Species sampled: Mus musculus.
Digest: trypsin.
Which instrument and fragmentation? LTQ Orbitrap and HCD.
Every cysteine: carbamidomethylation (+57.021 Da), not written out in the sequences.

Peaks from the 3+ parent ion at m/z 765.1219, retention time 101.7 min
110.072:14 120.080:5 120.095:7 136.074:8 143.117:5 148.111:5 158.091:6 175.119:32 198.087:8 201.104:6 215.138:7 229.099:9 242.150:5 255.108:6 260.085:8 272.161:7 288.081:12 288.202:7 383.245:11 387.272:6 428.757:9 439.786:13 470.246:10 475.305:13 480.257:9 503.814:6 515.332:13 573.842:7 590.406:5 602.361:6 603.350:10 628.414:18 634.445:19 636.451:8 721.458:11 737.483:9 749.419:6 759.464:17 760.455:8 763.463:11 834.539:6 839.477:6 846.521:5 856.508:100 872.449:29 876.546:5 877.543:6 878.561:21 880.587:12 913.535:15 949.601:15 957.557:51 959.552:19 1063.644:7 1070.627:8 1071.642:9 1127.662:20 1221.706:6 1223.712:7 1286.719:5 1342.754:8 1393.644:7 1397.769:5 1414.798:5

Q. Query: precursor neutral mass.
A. 2292.344 Da = 3 × (m/z − 1.00728).

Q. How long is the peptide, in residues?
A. The peptide is 22 residues long.

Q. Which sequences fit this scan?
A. (+32.06)-TVK(+32.06)SVGMIAGGTGITPMLQVIR - 0.90

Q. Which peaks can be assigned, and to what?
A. {"y1-NH3": 158.091, "y1": 175.119, "internal PM-CO": 201.104, "internal IT": 215.138, "internal PM": 229.099, "internal LQ": 242.150, "internal TGI": 272.161, "y2": 288.202, "y3": 387.272, "y7^2+": 428.757, "internal PMLQ": 470.246, "y4": 515.332, "y5": 628.414, "b6": 636.451, "y7-NH3": 839.477, "y7": 856.508, "b8": 880.587, "y8": 957.557, "y10": 1127.662, "y13": 1342.754}

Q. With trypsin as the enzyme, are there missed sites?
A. It has none.

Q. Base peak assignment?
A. At m/z 856.508 the ion is y7, which denotes the last 7 residues (PMLQVIR), charge 1+.